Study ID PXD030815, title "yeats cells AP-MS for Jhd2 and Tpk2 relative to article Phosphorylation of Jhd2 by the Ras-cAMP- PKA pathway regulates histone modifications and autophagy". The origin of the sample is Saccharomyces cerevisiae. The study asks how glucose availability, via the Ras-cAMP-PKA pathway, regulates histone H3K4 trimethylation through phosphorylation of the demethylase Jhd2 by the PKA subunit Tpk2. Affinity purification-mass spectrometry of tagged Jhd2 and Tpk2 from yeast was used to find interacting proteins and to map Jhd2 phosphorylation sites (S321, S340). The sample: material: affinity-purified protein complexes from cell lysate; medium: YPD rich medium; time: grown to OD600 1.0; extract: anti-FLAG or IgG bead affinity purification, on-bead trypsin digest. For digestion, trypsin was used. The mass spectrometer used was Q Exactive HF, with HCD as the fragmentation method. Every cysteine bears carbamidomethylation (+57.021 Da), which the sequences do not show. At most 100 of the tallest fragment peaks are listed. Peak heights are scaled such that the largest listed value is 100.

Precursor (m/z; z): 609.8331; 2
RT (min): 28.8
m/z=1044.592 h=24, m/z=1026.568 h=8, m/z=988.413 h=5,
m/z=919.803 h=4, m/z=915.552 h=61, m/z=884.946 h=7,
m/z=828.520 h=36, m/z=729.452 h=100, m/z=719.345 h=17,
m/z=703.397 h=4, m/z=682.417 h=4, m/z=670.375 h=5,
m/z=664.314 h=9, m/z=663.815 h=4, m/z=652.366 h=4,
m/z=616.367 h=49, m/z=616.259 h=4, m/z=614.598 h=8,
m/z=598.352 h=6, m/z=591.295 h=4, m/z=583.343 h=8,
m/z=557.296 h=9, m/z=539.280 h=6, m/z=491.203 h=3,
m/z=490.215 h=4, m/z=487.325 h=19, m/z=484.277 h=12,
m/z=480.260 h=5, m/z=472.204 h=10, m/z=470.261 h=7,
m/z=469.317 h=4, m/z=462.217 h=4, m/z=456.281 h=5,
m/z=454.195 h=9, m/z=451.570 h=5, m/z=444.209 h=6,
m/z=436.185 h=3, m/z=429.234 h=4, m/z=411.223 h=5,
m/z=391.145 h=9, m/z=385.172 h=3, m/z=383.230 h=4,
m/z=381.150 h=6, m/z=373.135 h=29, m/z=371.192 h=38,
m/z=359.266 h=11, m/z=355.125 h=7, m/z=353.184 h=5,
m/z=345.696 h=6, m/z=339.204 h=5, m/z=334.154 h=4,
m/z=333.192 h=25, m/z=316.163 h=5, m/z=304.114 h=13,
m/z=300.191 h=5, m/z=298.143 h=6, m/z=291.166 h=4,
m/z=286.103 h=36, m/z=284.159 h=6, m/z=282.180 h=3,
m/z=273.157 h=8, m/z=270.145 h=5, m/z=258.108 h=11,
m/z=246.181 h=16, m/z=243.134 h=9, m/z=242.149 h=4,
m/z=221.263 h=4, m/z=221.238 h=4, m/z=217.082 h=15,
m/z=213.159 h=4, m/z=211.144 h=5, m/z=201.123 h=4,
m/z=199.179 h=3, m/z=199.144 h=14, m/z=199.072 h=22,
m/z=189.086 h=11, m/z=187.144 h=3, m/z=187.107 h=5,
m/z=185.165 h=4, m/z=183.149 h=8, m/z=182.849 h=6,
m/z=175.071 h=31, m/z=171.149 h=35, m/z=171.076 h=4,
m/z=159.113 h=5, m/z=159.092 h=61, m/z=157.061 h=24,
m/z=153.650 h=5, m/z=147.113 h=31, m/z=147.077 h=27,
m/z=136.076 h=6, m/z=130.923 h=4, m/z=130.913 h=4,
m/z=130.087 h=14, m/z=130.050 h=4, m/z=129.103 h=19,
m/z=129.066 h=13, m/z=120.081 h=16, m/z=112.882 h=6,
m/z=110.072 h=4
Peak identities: {"729.452": "y6", "915.552": "y8", "616.367": "y5", "371.192": "int IEQ", "286.103": "b3-H2O", "828.520": "y7", "175.071": "b2", "147.113": "y1", "373.135": "b4-H2O", "147.077": "a2", "157.061": "b2-H2O", "1044.592": "y9", "199.072": "int SE-H2O", "487.325": "y4", "129.103": "y1-H2O", "246.181": "y2", "217.082": "int SE", "130.087": "y1-NH3", "304.114": "b3", "484.277": "int IEQI", "359.266": "y3", "258.108": "int EQ", "189.086": "int SE-CO", "472.204": "b5-H2O", "243.134": "int IE", "391.145": "b4", "470.261": "int VIEQ", "598.352": "y5-H2O", "159.113": "int SV-CO", "187.107": "int SV", "300.191": "int SVI", "353.184": "int IEQ-H2O", "242.149": "int QI", "462.217": "a5", "185.165": "int VI-CO", "469.317": "y4-H2O", "429.234": "int ESVI", "213.159": "int VI", "490.215": "b5", "282.180": "int SVI-H2O"}
Ranked matches:
* SSESVIEQIVK: 99%
Modified residues: none
Elemental formula: C52H91N13O20
Error: +1.1 ppm
Explained intensity: 62%
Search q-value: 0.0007
Measured neutral mass: 1217.652 Da